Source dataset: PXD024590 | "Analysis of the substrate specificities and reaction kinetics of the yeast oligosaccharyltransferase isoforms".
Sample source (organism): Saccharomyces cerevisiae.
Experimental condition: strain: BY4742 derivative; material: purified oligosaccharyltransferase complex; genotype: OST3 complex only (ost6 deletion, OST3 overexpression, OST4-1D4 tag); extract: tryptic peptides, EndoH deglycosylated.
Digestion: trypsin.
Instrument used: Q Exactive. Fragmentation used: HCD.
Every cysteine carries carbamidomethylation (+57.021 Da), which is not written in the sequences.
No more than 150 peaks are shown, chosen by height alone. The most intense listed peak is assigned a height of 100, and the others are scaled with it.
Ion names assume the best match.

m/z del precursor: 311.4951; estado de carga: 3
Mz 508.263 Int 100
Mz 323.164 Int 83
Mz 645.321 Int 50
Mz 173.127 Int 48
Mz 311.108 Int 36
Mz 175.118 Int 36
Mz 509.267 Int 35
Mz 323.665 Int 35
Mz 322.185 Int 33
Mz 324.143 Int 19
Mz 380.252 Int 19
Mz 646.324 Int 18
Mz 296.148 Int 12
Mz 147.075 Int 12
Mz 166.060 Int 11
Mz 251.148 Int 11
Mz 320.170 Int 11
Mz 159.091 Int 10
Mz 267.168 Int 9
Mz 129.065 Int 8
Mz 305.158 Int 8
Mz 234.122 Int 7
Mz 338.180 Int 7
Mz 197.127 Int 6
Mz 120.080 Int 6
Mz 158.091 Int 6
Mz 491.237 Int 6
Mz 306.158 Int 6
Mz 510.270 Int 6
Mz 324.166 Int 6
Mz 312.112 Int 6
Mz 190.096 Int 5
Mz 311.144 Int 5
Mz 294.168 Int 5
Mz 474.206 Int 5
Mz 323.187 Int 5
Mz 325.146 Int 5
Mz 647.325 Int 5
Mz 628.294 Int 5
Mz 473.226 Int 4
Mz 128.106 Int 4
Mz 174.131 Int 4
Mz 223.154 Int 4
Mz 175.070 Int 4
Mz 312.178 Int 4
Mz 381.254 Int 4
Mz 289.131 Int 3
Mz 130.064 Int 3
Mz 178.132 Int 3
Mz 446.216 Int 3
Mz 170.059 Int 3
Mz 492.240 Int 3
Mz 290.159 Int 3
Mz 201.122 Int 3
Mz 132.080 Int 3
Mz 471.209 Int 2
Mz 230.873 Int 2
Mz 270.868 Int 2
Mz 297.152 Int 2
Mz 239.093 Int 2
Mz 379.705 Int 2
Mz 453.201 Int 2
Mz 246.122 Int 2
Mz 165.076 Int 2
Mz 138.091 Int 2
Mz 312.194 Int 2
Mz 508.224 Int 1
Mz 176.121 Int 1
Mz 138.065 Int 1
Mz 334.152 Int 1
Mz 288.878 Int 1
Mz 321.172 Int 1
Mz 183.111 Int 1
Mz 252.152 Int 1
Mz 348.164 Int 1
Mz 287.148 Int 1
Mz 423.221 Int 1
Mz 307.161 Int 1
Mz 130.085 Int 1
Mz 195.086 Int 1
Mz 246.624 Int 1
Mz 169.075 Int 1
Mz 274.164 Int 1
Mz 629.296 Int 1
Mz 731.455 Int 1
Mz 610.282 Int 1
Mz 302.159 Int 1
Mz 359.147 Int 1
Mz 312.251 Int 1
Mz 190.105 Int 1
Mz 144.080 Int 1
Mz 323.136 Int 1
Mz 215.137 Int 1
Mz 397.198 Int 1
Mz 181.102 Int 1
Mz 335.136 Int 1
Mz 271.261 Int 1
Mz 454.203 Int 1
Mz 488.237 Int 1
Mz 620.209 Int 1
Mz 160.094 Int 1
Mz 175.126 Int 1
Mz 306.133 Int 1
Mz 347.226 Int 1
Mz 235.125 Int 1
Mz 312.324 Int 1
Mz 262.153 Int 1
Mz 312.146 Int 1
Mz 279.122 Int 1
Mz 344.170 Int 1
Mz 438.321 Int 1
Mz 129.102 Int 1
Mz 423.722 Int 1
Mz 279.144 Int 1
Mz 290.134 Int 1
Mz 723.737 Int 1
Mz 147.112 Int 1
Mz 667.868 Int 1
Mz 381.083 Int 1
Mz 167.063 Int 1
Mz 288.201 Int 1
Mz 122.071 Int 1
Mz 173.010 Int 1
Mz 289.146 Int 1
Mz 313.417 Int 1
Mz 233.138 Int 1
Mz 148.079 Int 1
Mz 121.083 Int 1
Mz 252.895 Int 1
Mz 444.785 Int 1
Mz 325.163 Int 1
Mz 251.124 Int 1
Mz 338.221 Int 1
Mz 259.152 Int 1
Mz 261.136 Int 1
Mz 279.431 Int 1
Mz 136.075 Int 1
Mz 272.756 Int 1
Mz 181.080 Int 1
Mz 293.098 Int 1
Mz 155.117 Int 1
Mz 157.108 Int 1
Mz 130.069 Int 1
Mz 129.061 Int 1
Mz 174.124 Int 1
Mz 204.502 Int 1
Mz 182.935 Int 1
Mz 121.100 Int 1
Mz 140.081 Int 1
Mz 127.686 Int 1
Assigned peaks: 175.118 y1, 322.185 y2, 508.263 y3, 645.321 y4, 323.164 y4²⁺, 379.705 y5²⁺, 423.221 y6²⁺, 175.070 b2, 157.108 y1-H2O, 158.091 y1-NH3, 305.158 y2-NH3, 491.237 y3-NH3, 246.122 y3-NH3²⁺, 628.294 y4-NH3, 147.075 a2, 173.127 int(SI-CO), 183.111 int(SI-H2O), 201.122 int(SI), 223.154 int(IH-CO), 251.148 int(IH), 296.148 int(HW-CO), 306.158 int(WF-CO), 320.170 int(SIH-H2O), 324.143 int(HW), 334.152 int(WF), 338.180 int(SIH), 471.209 int(HWF), 120.080 immonium F, 159.091 immonium W, 121.083 immonium F+i, 148.079 a2+i, 160.094 immonium W+i, 174.131 int(SI-CO)+i, 176.121 y1+i, 246.624 y3-NH3²⁺+i, 252.152 int(IH)+i, 297.152 int(HW-CO)+i, 307.161 int(WF-CO)+i, 321.172 int(SIH-H2O)+i, 323.187 y2+i, 323.665 y4²⁺+i, 324.166 y4²⁺+2i, 325.146 int(HW)+i, 423.722 y6²⁺+i, 492.240 y3-NH3+i, 509.267 y3+i, 510.270 y3+2i, 629.296 y4-NH3+i, 646.324 y4+i, 647.325 y4+2i
Assignment: SSIHWFR 99%
PTMs: none | Mass error: -3.2 ppm | Share of listed intensity explained: 73% | Bonds covered: 6 of 6 | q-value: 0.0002 | Precursor neutral mass: 931.463 Da | Stretches of unproven order: none